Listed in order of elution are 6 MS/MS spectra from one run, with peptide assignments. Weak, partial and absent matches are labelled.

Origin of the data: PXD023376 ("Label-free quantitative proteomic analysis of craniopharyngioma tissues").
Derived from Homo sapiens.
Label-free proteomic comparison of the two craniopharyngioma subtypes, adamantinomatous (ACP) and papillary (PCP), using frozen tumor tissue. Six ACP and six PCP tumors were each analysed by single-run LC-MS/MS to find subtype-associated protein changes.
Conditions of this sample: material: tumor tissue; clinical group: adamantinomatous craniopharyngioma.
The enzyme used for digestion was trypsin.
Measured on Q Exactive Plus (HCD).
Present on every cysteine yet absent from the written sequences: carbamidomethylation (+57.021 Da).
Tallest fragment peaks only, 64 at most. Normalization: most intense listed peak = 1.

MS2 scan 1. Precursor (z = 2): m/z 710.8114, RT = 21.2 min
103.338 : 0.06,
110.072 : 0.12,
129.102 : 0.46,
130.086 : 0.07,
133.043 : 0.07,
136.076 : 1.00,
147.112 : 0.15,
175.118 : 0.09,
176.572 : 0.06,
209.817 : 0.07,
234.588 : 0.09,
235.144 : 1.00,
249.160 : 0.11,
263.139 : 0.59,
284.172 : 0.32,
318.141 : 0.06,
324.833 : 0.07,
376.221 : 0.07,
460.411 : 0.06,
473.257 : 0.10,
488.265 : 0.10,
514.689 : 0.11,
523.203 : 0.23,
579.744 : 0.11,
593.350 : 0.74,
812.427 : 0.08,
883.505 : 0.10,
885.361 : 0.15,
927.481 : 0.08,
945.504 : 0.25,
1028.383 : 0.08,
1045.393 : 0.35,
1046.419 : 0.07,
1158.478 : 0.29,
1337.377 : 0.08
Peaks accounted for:
147.112  y1
284.172  y2
885.361  y7
1045.393  y8
523.203  y8²⁺
1158.478  y9
579.744  y9²⁺
263.139  b2
376.221  b3
129.102  y1-H2O
130.086  y1-NH3
1028.383  y8-NH3
514.689  y8-NH3²⁺
235.144  a2
110.072  immonium H
133.043  immonium C(cam)
136.076  immonium Y
Call: VYLCNQDEN(+0.98)HK (fair, 65%) or VYLCN(+0.98)QDENHK (speculative, 15%) or VYLCNQ(+0.98)DENHK (speculative, 15%)

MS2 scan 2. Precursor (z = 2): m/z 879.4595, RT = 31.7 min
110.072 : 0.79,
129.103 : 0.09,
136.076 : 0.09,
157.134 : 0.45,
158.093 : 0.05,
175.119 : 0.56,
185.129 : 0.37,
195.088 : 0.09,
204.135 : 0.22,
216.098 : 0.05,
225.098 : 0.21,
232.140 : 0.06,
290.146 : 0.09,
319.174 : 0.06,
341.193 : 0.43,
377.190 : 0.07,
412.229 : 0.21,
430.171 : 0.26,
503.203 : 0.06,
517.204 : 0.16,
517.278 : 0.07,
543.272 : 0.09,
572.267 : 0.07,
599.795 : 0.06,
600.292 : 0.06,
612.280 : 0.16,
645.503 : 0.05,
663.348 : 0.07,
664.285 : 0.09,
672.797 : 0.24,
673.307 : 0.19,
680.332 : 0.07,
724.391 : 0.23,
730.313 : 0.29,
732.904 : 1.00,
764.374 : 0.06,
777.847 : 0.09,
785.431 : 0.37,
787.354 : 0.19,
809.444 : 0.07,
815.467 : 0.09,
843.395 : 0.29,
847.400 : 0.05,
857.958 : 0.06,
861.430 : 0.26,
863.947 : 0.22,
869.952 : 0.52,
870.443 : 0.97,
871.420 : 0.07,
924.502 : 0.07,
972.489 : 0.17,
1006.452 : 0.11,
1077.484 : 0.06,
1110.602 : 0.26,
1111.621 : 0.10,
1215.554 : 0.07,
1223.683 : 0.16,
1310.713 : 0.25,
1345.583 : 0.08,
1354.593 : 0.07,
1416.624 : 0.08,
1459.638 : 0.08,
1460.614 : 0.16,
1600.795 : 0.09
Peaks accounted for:
175.119  y1
232.140  y2
319.174  y3
785.431  y7
732.904  y13²⁺
430.171  b3
517.204  b4
972.489  b8
158.093  y1-NH3
924.502  y8-NH3
1110.602  y10-NH3
1223.683  y11-NH3
1310.713  y12-NH3
724.391  y13-NH3²⁺
612.280  b5-H2O
869.952  precursor-H2O²⁺
870.443  precursor-NH3²⁺
225.098  internal HS
110.072  immonium H
136.076  immonium Y
Call: YEHSISVRPQQLSGR picked at isotope +1 (firm, 99%)
Chemical formula: C75H121N25O24 | Bond coverage: 7 of 14 | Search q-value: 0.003

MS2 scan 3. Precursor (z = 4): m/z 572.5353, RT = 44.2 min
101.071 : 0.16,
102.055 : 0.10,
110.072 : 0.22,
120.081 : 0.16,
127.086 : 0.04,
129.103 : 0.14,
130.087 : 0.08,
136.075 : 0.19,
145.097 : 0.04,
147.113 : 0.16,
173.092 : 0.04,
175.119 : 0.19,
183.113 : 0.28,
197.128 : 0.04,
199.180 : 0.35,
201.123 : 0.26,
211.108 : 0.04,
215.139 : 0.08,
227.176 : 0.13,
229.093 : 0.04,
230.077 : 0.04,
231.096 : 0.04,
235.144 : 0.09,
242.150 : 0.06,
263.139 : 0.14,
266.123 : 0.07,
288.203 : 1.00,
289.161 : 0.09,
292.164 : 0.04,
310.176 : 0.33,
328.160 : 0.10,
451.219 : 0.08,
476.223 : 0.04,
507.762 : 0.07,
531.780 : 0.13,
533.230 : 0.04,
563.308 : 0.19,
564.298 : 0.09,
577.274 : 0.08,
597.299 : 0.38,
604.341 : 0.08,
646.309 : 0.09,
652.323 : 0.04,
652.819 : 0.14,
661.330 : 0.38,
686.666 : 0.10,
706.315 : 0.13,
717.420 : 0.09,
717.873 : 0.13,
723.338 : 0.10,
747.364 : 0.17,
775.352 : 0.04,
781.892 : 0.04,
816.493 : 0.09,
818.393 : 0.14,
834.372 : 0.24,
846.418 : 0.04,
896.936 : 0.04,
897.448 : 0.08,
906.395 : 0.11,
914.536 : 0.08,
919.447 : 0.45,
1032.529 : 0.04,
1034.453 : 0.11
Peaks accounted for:
175.119  y1
288.203  y2
531.780  y9²⁺
597.299  y10²⁺
661.330  y11²⁺
717.873  y12²⁺
781.892  y13²⁺
846.418  y14²⁺
896.936  y15²⁺
686.666  y18³⁺
652.323  y11-H2O²⁺
652.819  y11-NH3²⁺
211.108  b2-H2O
476.223  b5-H2O
577.274  b6-H2O
706.315  b7-H2O
834.372  b8-H2O
102.055  a1
201.123  a2
231.096  internal TE
242.150  internal QL
266.123  internal AGH
101.071  immonium Q
110.072  immonium H
Call: EVAGHTEQLQMSRSEVTDLR picked at isotope +1 (firm, 99%)
Chemical formula: C93H156N30O35S | Bond coverage: 10 of 19 | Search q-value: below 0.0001

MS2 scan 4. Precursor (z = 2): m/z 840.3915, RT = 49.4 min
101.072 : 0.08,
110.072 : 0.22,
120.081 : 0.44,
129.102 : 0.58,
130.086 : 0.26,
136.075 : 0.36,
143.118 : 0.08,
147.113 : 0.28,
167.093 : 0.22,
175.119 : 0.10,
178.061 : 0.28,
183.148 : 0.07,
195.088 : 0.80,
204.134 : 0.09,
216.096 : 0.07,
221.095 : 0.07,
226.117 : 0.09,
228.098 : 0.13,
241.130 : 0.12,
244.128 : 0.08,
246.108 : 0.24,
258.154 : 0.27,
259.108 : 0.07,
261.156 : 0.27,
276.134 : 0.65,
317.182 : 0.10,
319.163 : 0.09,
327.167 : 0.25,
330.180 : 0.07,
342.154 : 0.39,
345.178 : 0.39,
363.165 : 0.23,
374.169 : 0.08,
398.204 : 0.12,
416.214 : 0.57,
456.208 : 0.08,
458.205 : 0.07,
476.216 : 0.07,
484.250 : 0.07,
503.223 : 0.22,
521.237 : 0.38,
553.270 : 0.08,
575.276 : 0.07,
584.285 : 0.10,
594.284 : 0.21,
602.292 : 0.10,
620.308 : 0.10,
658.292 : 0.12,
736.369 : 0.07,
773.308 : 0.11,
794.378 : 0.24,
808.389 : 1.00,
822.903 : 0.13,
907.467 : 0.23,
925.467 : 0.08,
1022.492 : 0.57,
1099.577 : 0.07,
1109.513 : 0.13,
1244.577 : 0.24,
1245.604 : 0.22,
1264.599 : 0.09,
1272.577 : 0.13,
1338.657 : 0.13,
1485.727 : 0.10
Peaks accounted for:
147.113  y1
261.156  y2
658.292  y5
773.308  y6
258.154  b2
484.250  b4
794.378  b6
907.467  b7
1022.492  b8
1109.513  b9
1272.577  b10
129.102  y1-H2O
130.086  y1-NH3
244.128  y2-NH3
594.284  y5-CH4SO
241.130  b2-NH3
808.389  precursor-CH4SO²⁺
374.169  internal PEF
120.081  immonium F
136.075  immonium Y
Call: TRPEFYLN(+0.98)SYM(+15.99)NK (firm, 99%)
Chemical formula: C75H110N18O24S | Bond coverage: 9 of 12 | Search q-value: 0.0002

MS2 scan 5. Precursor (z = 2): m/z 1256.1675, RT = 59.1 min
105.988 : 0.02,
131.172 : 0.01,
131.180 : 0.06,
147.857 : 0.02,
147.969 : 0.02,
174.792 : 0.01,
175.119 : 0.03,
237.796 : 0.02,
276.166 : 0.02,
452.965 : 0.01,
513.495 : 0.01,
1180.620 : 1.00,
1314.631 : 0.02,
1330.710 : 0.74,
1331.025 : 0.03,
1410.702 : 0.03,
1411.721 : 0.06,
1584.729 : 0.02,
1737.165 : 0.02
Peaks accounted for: no ion series assigned
Call: unknown

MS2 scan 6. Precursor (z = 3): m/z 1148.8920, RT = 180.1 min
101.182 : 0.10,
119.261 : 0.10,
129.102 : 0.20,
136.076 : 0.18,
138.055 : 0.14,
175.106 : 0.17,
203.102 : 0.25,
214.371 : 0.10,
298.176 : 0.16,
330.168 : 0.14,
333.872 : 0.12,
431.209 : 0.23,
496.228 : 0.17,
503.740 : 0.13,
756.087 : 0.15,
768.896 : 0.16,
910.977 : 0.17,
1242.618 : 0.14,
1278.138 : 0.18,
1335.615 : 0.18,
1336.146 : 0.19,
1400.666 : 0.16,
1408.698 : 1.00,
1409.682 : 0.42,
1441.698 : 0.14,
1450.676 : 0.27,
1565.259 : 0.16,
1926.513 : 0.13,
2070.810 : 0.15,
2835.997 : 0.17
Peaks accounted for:
1408.698  y12
768.896  y13²⁺
910.977  y16²⁺
1336.146  y23²⁺
1400.666  y24²⁺
1565.259  y27²⁺
203.102  b2
431.209  b4
298.176  b3-H2O
175.106  a2
330.168  internal TID
136.076  immonium Y
Call: TTIDLTEDEN(+0.98)QYSIGNLKPDTEYEVSLISR (tentative, 55%) or TTIDLTEDENQ(+0.98)YSIGNLKPDTEYEVSLISR (speculative, 10%) or TTIDLTEDENQYSIGNLKPDTEYEVSLISR picked at isotope +1 (speculative, 5%) or anything else (speculative, 30%)